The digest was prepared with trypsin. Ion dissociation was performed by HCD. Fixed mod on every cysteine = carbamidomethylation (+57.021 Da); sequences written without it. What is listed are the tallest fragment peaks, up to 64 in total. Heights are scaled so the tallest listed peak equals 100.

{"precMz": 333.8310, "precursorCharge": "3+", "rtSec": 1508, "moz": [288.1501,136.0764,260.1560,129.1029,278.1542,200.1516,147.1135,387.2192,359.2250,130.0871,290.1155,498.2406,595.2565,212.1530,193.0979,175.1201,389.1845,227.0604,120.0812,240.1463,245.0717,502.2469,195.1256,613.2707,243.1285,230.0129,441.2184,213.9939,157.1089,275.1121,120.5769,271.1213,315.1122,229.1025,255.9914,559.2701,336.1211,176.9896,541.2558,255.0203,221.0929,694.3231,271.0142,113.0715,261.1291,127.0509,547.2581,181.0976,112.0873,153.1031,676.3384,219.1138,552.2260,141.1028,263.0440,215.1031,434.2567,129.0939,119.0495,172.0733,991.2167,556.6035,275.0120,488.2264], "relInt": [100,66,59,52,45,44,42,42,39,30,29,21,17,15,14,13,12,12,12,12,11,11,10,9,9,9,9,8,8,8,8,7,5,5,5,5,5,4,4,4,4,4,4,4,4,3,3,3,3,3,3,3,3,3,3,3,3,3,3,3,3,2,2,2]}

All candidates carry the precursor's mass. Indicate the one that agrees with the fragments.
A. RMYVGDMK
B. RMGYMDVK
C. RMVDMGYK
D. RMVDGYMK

Answer: D (RMVDGYMK). Compare the matched b and y ions: 3 for A, 2 for B, 6 for C and 9 for D.

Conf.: 0.99
Fragment assignments:
- 288.1501: b2
- 136.0764: Y immonium
- 260.1560: a2
- 129.1029: y1-18
- 278.1542: y2
- 147.1135: y1
- 387.2192: b3
- 359.2250: a3
- 130.0871: y1-17
- 498.2406: y4
- 595.2565: y5-18
- 193.0979: internal GY-28
- 502.2469: b4
- 613.2707: y5
- 441.2184: y3
- 271.1213: b2-17
- 559.2701: b5
- 336.1211: internal DGY
- 541.2558: b5-18
- 221.0929: internal GY
- 694.3231: y6-18
- 261.1291: y2-17
- 112.0873: R-17 immonium
- 215.1031: internal VD